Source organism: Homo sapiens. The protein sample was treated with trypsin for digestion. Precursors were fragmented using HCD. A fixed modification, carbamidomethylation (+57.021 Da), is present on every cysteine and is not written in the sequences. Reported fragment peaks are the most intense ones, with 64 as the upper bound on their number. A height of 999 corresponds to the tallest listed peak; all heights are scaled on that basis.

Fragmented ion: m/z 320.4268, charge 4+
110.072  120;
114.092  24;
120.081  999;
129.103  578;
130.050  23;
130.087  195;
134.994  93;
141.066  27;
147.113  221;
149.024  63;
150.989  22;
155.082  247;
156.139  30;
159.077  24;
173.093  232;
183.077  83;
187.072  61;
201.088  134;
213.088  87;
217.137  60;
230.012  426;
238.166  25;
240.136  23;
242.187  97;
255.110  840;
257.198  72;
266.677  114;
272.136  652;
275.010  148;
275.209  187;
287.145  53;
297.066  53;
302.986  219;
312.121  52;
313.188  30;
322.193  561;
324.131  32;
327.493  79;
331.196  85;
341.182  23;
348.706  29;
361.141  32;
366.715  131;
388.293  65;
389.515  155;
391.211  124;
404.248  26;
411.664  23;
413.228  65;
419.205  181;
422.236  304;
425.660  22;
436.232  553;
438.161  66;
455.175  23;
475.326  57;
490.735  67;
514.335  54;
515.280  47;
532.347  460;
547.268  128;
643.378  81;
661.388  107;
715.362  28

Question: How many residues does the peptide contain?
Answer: A total of 11 residues.

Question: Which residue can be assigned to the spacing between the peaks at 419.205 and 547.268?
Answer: Between the peaks lies a gap of 128.063, matching glutamine (Q), for which the residue mass is 128.059.

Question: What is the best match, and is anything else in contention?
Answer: DRFQAEGSLKK (high, 99%)

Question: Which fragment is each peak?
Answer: 120.08 [imm. F], 129.10 [y1-18], 130.09 [y1-17], 147.11 [y1], 159.08 [internal EG-28], 173.09 [internal AE-28], 183.08 [internal AE-18], 187.07 [internal EG], 201.09 [internal AE], 238.17 [y4(2+)], 242.19 [internal LK], 255.11 [b2-17], 257.20 [y2-18], 266.68 [y5(2+)], 272.14 [b2], 275.21 [y2], 322.19 [y6-18(2+)], 331.20 [y6(2+)], 366.72 [y7(2+)], 388.29 [y3], 391.21 [a3], 419.21 [b3], 422.24 [y8-17(2+)], 475.33 [y4], 514.34 [y5-18], 532.35 [y5], 547.27 [b4], 643.38 [y6-18], 661.39 [y6]

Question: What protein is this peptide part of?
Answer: Cell division cycle 7-related protein kinase (CDC7, O00311), residues 20 to 30.

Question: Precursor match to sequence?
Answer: Compared with the calculated m/z (320.4255), the error amounts to +4.1 ppm.